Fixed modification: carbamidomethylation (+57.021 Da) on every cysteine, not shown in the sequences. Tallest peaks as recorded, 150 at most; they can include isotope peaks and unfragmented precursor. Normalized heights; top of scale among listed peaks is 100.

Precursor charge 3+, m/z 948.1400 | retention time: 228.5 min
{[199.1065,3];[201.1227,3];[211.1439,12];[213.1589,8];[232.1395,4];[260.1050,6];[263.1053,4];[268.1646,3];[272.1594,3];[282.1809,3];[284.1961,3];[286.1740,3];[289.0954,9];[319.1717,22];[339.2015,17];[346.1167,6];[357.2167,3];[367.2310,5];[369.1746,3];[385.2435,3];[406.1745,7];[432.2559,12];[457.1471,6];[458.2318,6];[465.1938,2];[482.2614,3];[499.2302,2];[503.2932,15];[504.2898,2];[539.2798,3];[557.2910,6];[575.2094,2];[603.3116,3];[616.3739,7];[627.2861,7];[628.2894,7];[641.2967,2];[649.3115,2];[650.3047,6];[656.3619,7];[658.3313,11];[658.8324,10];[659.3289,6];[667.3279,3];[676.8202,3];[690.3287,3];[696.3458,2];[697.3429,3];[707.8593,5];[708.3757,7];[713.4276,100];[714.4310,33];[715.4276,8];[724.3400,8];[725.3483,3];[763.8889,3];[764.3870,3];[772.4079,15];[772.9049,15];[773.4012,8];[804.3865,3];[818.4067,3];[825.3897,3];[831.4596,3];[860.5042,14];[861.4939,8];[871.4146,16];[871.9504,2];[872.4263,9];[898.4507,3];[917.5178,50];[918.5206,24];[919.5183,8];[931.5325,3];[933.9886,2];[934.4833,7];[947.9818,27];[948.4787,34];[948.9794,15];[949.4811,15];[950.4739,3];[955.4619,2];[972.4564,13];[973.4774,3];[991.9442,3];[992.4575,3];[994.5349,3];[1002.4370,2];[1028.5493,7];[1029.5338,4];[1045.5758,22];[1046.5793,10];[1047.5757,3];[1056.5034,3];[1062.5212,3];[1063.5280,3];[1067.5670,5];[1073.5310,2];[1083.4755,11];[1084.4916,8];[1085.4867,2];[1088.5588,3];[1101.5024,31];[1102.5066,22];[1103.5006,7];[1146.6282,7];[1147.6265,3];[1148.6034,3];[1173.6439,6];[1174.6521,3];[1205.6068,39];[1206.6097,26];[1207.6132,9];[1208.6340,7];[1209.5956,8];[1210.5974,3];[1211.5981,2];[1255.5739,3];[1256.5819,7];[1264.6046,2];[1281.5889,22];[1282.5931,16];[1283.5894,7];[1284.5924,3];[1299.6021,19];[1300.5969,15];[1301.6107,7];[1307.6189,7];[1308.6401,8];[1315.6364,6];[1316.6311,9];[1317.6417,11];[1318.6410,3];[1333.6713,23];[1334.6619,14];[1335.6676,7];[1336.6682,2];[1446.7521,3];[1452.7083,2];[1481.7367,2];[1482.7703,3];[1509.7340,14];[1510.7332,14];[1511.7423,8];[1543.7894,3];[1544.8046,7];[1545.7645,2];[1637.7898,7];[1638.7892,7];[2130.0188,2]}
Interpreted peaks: 232.1395 -> y2, 319.1717 -> y3, 432.2559 -> y4, 503.2932 -> y5, 616.3739 -> y6, 713.4276 -> y7, 357.2167 -> y7^2, 860.5042 -> y8, 917.5178 -> y9, 1045.5758 -> y10, 1205.6068 -> y11, 603.3116 -> y11^2, 1333.6713 -> y12, 667.3279 -> y12^2, 1446.7521 -> y13, 1543.7894 -> y14, 772.4079 -> y14^2, 1315.6364 -> y23^2, 213.1589 -> b2, 724.3400 -> b6, 871.4146 -> b7, 972.4564 -> b8, 1101.5024 -> b9, 1299.6021 -> b11, 650.3047 -> b11^2, 1509.7340 -> b13, 1637.7898 -> b14, 991.9442 -> b17^2, 1028.5493 -> y10-17, 1316.6311 -> y12-17, 658.3313 -> y12-18^2, 763.8889 -> y14-17^2, 1083.4755 -> b9-18, 1281.5889 -> b11-18, 641.2967 -> b11-18^2, 696.3458 -> a6, 1481.7367 -> a13, 199.1065 -> internal PT, 201.1227 -> internal LS, 211.1439 -> internal PI, 272.1594 -> internal ALS, 282.1809 -> internal PLA, 289.0954 -> internal QC, 339.2015 -> internal PIQ, 346.1167 -> internal CQG, 385.2435 -> internal LALS, 499.2302 -> internal PIQC, 627.2861 -> internal PIQCQ, 658.8324 -> y12-18^2 isotope, 659.3289 -> y12-18^2 2nd isotope, 714.4310 -> y7 isotope, 725.3483 -> b6 isotope, 764.3870 -> y14-17^2 isotope, 772.9049 -> y14^2 isotope, 773.4012 -> y14^2 2nd isotope, 918.5206 -> y9 isotope, 919.5183 -> y9 2nd isotope, 1046.5793 -> y10 isotope, 1047.5757 -> y10 2nd isotope, 1102.5066 -> b9 isotope, 1103.5006 -> b9 2nd isotope, 1206.6097 -> y11 isotope, 1207.6132 -> y11 2nd isotope, 1282.5931 -> b11-18 isotope, 1283.5894 -> b11-18 2nd isotope, 1284.5924 -> b11-18 3rd isotope, 1300.5969 -> b11 isotope, 1301.6107 -> b11 2nd isotope, 1317.6417 -> y12-17 isotope, 1318.6410 -> y12-17 2nd isotope, 1510.7332 -> b13 isotope, 1511.7423 -> b13 2nd isotope, 1638.7892 -> b14 isotope
Sequence: VLMDQHFTEPTPIQCQGFPLALSGR
Confidence: 0.99
Modifications: only the fixed ones
Mass error: +1.4 ppm
Share of listed intensity explained: 69%
Bonds covered: 18 of 24
Source protein: Probable ATP-dependent RNA helicase DDX17 (DDX17, Q92841)
Residues: 185-209
Taxon: Homo sapiens
Order not fixed by the main ion series: V1-L2, M3-H6, P10-T11, G24-R25

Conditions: This sample is of Homo sapiens origin. The sample: strain: K562; treatment: none (nuclear proteome); extract: nuclear extract, FASP digest; method: label-free, SAX fractionation; fraction: SAX pH 8. Fragmentation = HCD.